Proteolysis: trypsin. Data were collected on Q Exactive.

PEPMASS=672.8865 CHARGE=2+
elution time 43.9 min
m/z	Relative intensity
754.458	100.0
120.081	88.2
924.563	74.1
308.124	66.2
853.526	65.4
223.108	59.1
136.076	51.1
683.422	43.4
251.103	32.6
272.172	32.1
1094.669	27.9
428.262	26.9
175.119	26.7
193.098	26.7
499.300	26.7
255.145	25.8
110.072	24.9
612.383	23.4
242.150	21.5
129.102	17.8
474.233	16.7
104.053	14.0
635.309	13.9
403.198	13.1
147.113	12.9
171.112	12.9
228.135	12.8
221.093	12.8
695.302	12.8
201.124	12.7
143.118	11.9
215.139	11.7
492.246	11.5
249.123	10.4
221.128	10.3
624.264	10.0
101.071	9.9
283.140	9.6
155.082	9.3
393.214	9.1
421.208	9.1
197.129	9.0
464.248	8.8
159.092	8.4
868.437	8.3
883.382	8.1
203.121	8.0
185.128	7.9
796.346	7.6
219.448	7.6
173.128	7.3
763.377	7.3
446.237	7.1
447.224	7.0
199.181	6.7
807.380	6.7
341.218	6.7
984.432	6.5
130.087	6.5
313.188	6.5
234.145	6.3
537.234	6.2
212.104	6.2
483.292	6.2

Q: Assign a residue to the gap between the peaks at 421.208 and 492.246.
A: Delta = 71.038; match: alanine (A) (residue mass 71.037).

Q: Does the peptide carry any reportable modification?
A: No modification to report.

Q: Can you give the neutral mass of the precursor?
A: Computed: 1343.758 Da. Method: (m/z − 1.00728) × 2.

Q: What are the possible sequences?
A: SYGLAVAALAGVPR 99%

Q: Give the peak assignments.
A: {"y8": 754.458, "y10": 924.563, "b3": 308.124, "y9": 853.526, "a2": 223.108, "Imm-Y": 136.076, "y7": 683.422, "b2": 251.103, "y2": 272.172, "y12": 1094.669, "y4": 428.262, "y1": 175.119, "int(YG-CO)": 193.098, "y5": 499.300, "y2-NH3": 255.145, "y6": 612.383, "int(GLA)": 242.150, "b5-H2O": 474.233, "b4-H2O": 403.198, "int(GL)": 171.112, "int(AGV)": 228.135, "int(YG)": 221.093, "int(GL-CO)": 143.118, "b5": 492.246, "a4": 393.214, "b4": 421.208, "int(VP)": 197.129, "a5": 464.248, "int(LA)": 185.128, "int(GLAV)": 341.218, "int(AVAA)": 313.188}

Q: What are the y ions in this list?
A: y1, y2, y4, y5, y6, y7, y8, y9, y10 and y12.